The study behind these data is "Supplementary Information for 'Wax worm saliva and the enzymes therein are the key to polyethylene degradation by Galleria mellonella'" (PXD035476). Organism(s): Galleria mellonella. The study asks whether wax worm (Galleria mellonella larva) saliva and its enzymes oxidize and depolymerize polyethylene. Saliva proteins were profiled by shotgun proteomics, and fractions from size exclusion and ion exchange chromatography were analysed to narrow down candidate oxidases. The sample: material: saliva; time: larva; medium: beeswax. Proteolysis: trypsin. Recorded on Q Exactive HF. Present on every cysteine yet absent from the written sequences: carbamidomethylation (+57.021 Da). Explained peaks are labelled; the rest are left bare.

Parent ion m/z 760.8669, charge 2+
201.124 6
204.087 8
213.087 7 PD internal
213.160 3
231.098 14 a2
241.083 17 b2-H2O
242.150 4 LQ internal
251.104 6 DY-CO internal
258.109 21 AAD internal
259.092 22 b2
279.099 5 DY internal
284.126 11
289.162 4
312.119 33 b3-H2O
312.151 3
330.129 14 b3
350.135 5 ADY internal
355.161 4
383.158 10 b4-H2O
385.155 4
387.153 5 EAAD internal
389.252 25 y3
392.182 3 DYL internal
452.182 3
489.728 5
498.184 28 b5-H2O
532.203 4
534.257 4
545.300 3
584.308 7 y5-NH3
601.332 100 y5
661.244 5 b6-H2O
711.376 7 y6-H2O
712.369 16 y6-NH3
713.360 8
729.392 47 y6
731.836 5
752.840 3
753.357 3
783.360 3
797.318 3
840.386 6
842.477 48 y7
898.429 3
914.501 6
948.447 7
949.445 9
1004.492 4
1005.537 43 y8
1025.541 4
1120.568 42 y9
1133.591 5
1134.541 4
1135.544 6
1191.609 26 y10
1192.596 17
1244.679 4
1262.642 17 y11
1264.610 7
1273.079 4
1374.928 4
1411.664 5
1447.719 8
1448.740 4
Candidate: EEAADYLQPDTIR
Chance of being right: 0.99
Other possibilities: nothing close
Modified residues: none
Explained intensity: 75%
Backbone bonds with an ion: 8 of 12